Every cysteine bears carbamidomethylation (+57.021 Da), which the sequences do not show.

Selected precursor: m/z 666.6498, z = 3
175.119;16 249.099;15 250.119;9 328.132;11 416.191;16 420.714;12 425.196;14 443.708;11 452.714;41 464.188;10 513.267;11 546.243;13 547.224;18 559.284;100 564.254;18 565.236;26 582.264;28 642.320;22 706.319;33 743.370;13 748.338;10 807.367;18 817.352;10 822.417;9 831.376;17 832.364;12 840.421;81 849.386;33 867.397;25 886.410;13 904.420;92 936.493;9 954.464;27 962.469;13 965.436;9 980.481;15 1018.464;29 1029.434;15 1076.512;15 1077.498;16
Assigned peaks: 175.12 y(1) | 559.28 y(5) | 706.32 y(6) | 807.37 y(7) | 904.42 y(8) | 452.71 y(8)^2 | 1018.46 y(9) | 582.26 b(5) | 867.40 b(8) | 980.48 b(9) | 642.32 y(6)-CH4SO | 743.37 y(7)-CH4SO | 840.42 y(8)-CH4SO | 886.41 y(8)-H2O | 420.71 y(8)-CH4SO^2 | 443.71 y(8)-H2O^2 | 954.46 y(9)-CH4SO | 249.10 b(2)-NH3 | 464.19 b(4)-NH3 | 564.25 b(5)-H2O | 565.24 b(5)-NH3 | 748.34 b(7)-H2O | 849.39 b(8)-H2O | 425.20 b(8)-H2O^2 | 962.47 b(9)-H2O | 1076.51 b(10)-H2O | 1077.50 b(10)-NH3 | 513.27 int(PSTLN)
Top hit: QHSQTPSTLNPTM(+15.99)PASER (0.90)
Molecular formula: C81H132N26O31S; Monoisotopic mass: 1996.9273 Da; Precursor mass error: +0.2 ppm; Matched intensity: 84%; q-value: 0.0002; Protein: Ras/Rap GTPase-activating protein SynGAP (Syngap1, F6SEU4); Location: 1133-1150; Organism: Mus musculus

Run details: Source organism: Mus musculus. Experimental condition: genotype: PSD95-GFP knock-in, Cre in vGAT inhibitory neurons; neuron type: inhibitory; extract: GFP nanobody pull-down of PSD95 complexes. Proteolytic enzyme: trypsin. Peptides were fragmented with HCD and the spectra were recorded on LTQ.